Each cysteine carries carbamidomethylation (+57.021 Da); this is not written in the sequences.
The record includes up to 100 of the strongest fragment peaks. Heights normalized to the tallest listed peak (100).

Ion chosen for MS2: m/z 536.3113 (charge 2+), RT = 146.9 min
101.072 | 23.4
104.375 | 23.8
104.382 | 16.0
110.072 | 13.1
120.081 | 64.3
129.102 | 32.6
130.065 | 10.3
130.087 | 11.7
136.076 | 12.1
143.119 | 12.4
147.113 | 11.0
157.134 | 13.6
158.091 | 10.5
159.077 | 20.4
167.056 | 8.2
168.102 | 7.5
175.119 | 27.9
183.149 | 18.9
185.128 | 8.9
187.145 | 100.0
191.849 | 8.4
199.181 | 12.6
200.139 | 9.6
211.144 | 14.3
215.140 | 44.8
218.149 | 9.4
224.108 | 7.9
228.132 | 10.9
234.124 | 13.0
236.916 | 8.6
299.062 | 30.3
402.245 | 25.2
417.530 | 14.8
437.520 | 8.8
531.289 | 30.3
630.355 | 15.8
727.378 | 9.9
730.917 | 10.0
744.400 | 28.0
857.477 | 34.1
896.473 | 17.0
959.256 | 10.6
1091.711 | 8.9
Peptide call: TLLNVEGLGR (secure)
Formula: C46H82N14O15
Theoretical neutral mass: 1070.6084 Da
Cleavages seen: 6 of 9
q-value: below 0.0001
From protein: 2-polyprenylphenol 6-hydroxylase (ubiB, A0ABR4RIL9)
Location: 447-456
Organism: Bordetella bronchiseptica
Stretches of unproven order: T1-L2, G7-G9
Fragment ions:
175.12 y1
402.25 y4
531.29 y5
630.36 y6
744.40 y7
857.48 y8
215.14 b2
158.09 y1-NH3
727.38 y7-NH3
187.15 a2
228.13 GLG internal

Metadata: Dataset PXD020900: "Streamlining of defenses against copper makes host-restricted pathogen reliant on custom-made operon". The material is from Bordetella bronchiseptica. Experimental condition: material: cells; medium: Stainer-Scholte medium. Proteolysis was carried out with trypsin. Instrument for these spectra: Q Exactive.